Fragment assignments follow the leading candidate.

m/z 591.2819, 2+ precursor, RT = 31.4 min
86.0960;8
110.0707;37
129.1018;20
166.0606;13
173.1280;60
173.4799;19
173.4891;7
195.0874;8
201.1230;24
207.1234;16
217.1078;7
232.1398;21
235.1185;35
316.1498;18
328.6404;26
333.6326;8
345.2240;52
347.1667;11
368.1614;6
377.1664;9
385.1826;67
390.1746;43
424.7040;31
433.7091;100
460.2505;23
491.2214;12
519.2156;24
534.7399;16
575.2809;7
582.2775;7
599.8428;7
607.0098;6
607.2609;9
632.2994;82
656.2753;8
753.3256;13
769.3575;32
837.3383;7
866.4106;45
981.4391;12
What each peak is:
- y3 +GRL, 345.2240
- y4 +D, 460.2505
- y5 +D, 575.2809
- y6 +G, 632.2994
- y7 +H, 769.3575
- y7++, 385.1826
- y8 +P, 866.4106
- y8++, 433.7091
- y9 +D, 981.4391
- y9++, 491.2214
- b2 +SL, 201.1230
- b3 +D, 316.1498
- b8, 837.3383
- y8-H2O++, 424.7040
- a2, 173.1280
- precursor-H2O++, 582.2775
- internal-HG, 195.0874
- internal-PH-CO, 207.1234
- internal-PH, 235.1185
- immonium L/I, 86.0960
- immonium H, 110.0707
Top candidate: SLDPHGDDGRL
P(correct): 0.99
Mods: none
Share of listed intensity explained: 71%
Backbone bonds with an ion: 7 of 10
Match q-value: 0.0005
Species: Homo sapiens
Neutral mass: 1180.549 Da

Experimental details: Species of origin: Homo sapiens. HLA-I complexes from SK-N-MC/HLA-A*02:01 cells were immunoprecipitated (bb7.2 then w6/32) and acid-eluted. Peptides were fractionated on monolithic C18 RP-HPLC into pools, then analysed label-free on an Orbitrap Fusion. Sample details: run type: fraction series; strain: SK-N-MC expressing HLA-A*02:01; material: cells; health: Ewing sarcoma; treatment: interferon gamma; dose: 100 IU/mL; time: 24 h; extract: HLA class I peptides (bb7.2 immunoprecipitation); fraction: 3. Keep in mind that nobody digested this sample with a protease before measuring it. For these measurements the instrument was Orbitrap Fusion and fragmentation was done by HCD.